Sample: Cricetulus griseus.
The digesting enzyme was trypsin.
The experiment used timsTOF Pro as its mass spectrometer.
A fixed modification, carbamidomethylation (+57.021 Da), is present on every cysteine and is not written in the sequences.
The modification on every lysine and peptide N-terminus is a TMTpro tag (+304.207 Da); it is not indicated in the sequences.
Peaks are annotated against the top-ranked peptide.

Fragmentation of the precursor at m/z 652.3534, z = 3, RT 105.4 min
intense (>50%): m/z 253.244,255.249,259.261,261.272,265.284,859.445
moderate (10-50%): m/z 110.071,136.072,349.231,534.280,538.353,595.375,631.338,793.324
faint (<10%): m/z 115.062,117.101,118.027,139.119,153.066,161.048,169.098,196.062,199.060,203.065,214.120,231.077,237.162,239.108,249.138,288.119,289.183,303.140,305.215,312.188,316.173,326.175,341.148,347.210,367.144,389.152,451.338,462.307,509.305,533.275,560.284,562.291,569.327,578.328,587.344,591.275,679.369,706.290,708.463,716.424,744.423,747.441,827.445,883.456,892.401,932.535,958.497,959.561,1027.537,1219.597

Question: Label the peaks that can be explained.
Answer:
859.445  b5
595.375  y3
534.280  b2
631.338  b3
538.353  y2
708.463  y4
716.424  a4
289.183  y3-H2O²⁺
744.423  b4
305.215  cleaved tag

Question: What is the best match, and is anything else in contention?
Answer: NDPIDVCEIGSK
Confidence: confident, 99%
Runners-up: n/a

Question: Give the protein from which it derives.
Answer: inorganic diphosphatase (LOC100756805, A0A8C2M1F1), residues 160 to 171; the same sequence is also encoded elsewhere (other genes: 3).

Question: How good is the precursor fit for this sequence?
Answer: Compared with the calculated m/z (652.3515), the error amounts to +2.9 ppm.

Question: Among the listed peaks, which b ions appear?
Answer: b2, b3, b4 and b5.

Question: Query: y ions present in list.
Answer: y2, y3 and y4.